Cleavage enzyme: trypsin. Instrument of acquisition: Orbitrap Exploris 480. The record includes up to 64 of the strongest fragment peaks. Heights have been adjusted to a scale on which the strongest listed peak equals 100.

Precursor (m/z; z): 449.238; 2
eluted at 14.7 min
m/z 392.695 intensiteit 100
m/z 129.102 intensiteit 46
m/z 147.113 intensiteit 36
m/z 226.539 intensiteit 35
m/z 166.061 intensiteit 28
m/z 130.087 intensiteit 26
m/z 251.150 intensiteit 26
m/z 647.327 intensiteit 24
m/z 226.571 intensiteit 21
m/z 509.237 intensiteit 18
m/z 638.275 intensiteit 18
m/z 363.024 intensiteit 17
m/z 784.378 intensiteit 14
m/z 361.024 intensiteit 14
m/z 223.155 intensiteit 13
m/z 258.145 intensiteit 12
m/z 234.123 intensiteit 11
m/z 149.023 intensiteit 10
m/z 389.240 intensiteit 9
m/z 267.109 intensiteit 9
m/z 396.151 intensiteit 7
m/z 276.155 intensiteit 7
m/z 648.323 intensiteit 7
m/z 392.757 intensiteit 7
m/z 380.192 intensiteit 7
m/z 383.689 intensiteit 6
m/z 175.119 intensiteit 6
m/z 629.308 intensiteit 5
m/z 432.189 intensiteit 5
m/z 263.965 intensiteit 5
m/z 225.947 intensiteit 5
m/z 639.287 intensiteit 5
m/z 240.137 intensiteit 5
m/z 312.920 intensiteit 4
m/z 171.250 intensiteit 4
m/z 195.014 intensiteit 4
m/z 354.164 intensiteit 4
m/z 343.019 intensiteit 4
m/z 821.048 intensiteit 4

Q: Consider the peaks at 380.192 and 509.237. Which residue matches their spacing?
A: Between the peaks lies a gap of 129.045, matching glutamate (E), for which the residue mass is 129.043.

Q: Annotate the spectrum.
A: 147.113 y1 +K, 276.155 y2 +E, 389.240 y3 +L, 647.327 y5 +EE, 784.378 y6 +H, 392.695 y6²⁺, 251.150 b2 +IH, 380.192 b3 +E, 509.237 b4 +E, 129.102 y1-H2O, 130.087 y1-NH3, 258.145 y2-H2O, 629.308 y5-H2O, 383.689 y6-H2O²⁺, 223.155 a2, 267.109 int HE, 396.151 int HEE

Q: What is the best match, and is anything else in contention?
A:
1. IHEELEK	0.99

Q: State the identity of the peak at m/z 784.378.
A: m/z 784.378 is assigned as y6, that is, the last 6 residues (HEELEK), charge 1+.

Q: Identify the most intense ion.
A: m/z 392.695 corresponds to y6²⁺, i.e. the last 6 residues (HEELEK), charge 2+.

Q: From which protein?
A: 8-amino-7-ketopelargonate synthase (JM64_05520, A0A172T3R1, Fervidobacterium pennivorans), residues 85 to 91; number of other genes with the same peptide: 2.